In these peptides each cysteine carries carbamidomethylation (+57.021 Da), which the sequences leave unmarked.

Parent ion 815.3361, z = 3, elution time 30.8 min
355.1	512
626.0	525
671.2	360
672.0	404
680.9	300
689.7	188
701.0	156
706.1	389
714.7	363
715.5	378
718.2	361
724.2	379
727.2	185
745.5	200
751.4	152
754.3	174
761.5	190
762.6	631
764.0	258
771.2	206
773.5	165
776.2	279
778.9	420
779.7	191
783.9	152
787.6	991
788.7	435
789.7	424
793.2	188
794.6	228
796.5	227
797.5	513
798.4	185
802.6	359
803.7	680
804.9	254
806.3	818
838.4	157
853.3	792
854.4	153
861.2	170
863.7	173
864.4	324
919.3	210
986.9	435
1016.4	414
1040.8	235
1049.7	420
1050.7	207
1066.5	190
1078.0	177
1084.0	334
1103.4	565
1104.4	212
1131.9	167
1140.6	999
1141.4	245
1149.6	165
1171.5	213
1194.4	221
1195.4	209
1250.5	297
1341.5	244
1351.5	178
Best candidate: LCEEGENSFQFSYEDDM(ox)SIK (confidence 0.90)
Monoisotopic mass: 2442.9832 Da | Share of listed intensity explained: 40% | Measured neutral mass: 2442.986 Da | Stretches of unproven order: L1-E6, N7-S8, D15-M17, S18-I19
Peak assignments:
* 626.0 = y(10)++
* 671.2 = b(11)++
* 689.7 = y(11)++
* 714.7 = b(12)++
* 718.2 = b(6)
* 724.2 = y(6)
* 754.3 = y(12)-H2O++
* 796.5 = b(13)++
* 853.3 = y(7)
* 854.4 = y(7) isotope
* 861.2 = b(14)++
* 864.4 = y(14)++
* 919.3 = b(8)
* 1016.4 = y(8)
* 1049.7 = b(17)++
* 1084.0 = b(18)-H2O++
* 1103.4 = y(9)
* 1104.4 = y(9) isotope
* 1140.6 = b(19)-H2O++
* 1149.6 = b(19)++
* 1194.4 = b(10)
* 1195.4 = b(10) isotope
* 1250.5 = y(10)
* 1341.5 = b(11)

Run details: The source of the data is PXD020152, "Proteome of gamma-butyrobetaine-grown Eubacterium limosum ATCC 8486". Source organism: Eubacterium limosum. Recorded for this sample: strain: ATCC 8486; genome: CP019962.1; material: cells; treatment: gamma-butyrobetaine as growth substrate; dose: 50 mM; medium: defined anaerobic low salt medium. Proteins were proteolysed with trypsin. The mass spectrometer was Orbitrap Fusion. Fragment tolerance: 0.5 m/z.